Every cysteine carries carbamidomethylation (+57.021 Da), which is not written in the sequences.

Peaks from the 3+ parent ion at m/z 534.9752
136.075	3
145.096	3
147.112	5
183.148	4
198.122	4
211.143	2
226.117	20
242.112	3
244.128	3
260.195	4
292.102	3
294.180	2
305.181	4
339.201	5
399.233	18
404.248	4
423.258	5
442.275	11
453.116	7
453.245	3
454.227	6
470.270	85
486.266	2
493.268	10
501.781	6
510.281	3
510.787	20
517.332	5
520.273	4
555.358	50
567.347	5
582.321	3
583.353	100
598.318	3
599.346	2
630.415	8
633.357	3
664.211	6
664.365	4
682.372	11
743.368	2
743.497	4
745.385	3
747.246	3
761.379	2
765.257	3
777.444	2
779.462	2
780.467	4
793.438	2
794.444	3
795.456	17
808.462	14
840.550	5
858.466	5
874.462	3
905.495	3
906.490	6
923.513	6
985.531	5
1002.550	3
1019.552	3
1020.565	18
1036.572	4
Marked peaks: none made
Ranking: not identified
Precursor neutral mass: 1601.904 Da

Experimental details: The analysed material came from Mus musculus. The sample: material: neutrophils; treatment: fMLP; bait GST-Rac1-G15A; extract: GST-Rac1-G15A pull-down, high-pH reversed-phase fractions. Digested with trypsin. MS/MS on Orbitrap Fusion Lumos, fragmentation by HCD.